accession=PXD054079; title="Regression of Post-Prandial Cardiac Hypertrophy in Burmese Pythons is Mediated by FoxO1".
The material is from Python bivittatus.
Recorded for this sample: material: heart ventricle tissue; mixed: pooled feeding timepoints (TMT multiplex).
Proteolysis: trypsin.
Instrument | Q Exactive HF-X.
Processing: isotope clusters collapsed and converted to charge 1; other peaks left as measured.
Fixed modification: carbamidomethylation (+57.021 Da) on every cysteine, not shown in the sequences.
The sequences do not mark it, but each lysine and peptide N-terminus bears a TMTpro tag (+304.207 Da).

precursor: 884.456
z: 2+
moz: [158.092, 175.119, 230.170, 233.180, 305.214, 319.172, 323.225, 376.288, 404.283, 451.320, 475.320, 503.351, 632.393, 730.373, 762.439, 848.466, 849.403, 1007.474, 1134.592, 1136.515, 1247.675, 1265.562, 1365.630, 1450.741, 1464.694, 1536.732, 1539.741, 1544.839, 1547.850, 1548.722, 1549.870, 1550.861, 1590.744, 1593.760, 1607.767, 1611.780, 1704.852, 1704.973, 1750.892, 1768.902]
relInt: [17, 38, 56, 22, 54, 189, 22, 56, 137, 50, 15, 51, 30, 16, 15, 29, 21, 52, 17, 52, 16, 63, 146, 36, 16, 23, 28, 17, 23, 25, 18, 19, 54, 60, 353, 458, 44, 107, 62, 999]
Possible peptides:
  VVEESASQLSDSGR: 0.99
Modifications: only the fixed ones | Elemental formula: C66[13C]7H123N19[15N]2O29 | Calculated monoisotopic mass: 1766.8971 Da | Explained intensity: 23% | Backbone bonds with an ion: 10 of 13
Labelled peaks: 158.092 [y1-NH3], 175.119 [y1], 305.214 [whole tag], 319.172 [y3], 376.288 [a1], 404.283 [b1], 503.351 [b2], 632.393 [b3], 848.466 [b5], 849.403 [y8], 1007.474 [y10], 1134.592 [b8], 1136.515 [y11], 1247.675 [b9], 1265.562 [y12]